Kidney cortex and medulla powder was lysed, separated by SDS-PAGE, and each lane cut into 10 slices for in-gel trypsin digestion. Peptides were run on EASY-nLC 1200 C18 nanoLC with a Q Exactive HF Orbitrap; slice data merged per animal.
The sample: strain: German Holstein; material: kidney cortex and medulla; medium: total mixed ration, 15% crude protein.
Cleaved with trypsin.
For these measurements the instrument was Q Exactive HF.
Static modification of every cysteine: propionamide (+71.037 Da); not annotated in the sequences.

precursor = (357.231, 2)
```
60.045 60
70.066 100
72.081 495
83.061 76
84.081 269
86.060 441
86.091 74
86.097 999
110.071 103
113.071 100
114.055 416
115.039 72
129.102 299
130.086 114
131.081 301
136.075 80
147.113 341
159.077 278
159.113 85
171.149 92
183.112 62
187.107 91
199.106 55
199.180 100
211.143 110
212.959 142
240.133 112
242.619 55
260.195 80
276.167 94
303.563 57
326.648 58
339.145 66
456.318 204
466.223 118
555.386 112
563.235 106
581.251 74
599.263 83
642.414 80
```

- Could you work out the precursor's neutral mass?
  Applying (m/z − 1.00728) × 2 yields 712.447 Da.

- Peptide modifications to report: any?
  No, there is none to report.

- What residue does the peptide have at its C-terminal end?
  The residue is lysine (K).

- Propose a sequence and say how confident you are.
  ASVVPLK (95%)

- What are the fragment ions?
  147.113 (y(1) +K), 260.195 (y(2) +L), 456.318 (y(4) +VP), 555.386 (y(5) +V), 642.414 (y(6) +S), 159.077 (b(2) +AS), 129.102 (y(1)-H2O), 130.086 (y(1)-NH3), 240.133 (b(3)-H2O), 131.081 (a(2)), 159.113 (int SV-CO), 187.107 (int SV), 211.143 (int PL), 60.045 (imm(S)), 70.066 (imm(P)), 72.081 (imm(V)), 84.081 (imm(K-NH3)), 86.097 (imm(L/I))

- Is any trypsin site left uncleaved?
  Zero.

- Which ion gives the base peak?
  Ion imm(L/I) is the peak at m/z 86.097: the immonium ion of leucine or isoleucine.